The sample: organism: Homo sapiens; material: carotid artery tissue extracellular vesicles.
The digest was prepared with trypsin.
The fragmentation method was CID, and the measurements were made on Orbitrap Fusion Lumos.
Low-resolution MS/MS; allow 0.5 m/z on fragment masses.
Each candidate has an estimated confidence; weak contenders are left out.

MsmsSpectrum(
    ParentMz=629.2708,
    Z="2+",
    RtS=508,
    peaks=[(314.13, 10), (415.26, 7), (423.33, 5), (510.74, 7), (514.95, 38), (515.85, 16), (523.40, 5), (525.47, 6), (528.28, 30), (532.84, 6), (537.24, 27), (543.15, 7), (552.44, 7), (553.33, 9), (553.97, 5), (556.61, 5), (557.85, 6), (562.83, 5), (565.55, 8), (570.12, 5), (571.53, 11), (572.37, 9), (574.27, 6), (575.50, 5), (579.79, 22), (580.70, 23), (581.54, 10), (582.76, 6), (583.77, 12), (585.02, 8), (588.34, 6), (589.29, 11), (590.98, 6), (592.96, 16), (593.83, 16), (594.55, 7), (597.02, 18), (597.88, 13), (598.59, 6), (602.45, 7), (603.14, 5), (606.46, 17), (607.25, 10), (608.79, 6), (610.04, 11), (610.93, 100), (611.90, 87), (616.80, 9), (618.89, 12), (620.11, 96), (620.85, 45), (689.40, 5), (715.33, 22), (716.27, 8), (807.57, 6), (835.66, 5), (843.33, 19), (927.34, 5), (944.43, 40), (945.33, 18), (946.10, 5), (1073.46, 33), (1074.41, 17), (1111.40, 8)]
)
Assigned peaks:
ion	m/z
y3 +EM(ox)K	423.33
y4 +E	552.44
y5 +M(diox)	715.33
y6 +Q	843.33
y7 +T	944.43
y8 +E	1073.46
y8 2+	537.24
b3 +ALE	314.13
b4 +T	415.26
b5 +Q	543.15
b9	1111.40
y7-NH3	927.34
b6-NH3	689.40
precursor-H2O 2+	620.11
y5 isotope	716.27
y7 isotope	945.33
y8 isotope	1074.41
Suggested sequence: ALETQM(diox)EEM(ox)K
Confidence: 0.90
Could also be: none found
Modified residues: dioxidation on M6 and oxidation on M9 | Elemental formula: C49H84N12O22S2 | Calculated monoisotopic mass: 1256.5265 Da | Mass error: +0.5 ppm | Explained intensity: 33% | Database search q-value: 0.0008 | From protein: Myosin-11 (MYH11, P35749) | Protein positions: 1536-1545 | Precursor neutral mass: 1256.527 Da | Stretches of unproven order: A1-L2, E8-M9